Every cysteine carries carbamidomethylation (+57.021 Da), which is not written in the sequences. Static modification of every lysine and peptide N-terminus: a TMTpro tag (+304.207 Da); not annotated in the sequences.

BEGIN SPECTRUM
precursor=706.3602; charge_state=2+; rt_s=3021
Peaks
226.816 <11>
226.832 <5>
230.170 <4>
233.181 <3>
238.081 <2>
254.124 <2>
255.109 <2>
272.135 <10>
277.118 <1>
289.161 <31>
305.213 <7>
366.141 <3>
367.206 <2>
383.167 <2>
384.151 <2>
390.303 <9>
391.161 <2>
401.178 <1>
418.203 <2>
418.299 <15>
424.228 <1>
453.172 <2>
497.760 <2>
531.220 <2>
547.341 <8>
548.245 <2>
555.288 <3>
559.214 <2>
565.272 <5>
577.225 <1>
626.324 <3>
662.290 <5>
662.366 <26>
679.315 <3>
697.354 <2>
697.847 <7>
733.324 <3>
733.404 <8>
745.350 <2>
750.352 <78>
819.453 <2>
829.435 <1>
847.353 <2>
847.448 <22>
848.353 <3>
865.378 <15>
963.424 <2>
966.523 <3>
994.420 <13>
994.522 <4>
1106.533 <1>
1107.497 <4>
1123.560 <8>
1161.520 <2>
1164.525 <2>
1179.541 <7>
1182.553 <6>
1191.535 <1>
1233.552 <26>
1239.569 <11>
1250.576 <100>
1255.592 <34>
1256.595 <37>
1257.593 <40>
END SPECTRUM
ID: IEDANFENR
Conf.: very high
Formula: C54[13C]7H95N15[15N]2O21; Calculated monoisotopic mass: 1410.7064 Da; Precursor error: -0.4 ppm; Bonds covered: 7 of 8; Protein match: Putative sporulation protein R (Bd0231, Q6MR68); Protein positions: 426-434
What each peak is: 289.161 = y2, 418.203 = y3, 565.272 = y4, 679.315 = y5, 750.352 = y6, 865.378 = y7, 994.420 = y8, 418.299 = b1, 547.341 = b2, 662.366 = b3, 733.404 = b4, 847.448 = b5, 994.522 = b6, 1123.560 = b7, 272.135 = y2-NH3, 401.178 = y3-NH3, 548.245 = y4-NH3, 662.290 = y5-NH3, 733.324 = y6-NH3, 848.353 = y7-NH3, 829.435 = b5-H2O, 1106.533 = b7-NH3, 390.303 = a1, 819.453 = a5, 966.523 = a6, 697.354 = precursor-H2O^2, 697.847 = precursor-NH3^2, 277.118 = internal FE, 391.161 = internal NFE, 305.213 = intact tag

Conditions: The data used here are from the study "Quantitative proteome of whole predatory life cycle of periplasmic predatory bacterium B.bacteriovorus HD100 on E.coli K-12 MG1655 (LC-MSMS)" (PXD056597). Derived from Bdellovibrio bacteriovorus HD100. The sample: strain: HD100 and K-12 MG1655; material: cell pellet; genotype: wild type; medium: Ca/HEPES buffer. Proteins were cut into peptides with trypsin. These spectra were measured on Orbitrap Fusion Lumos.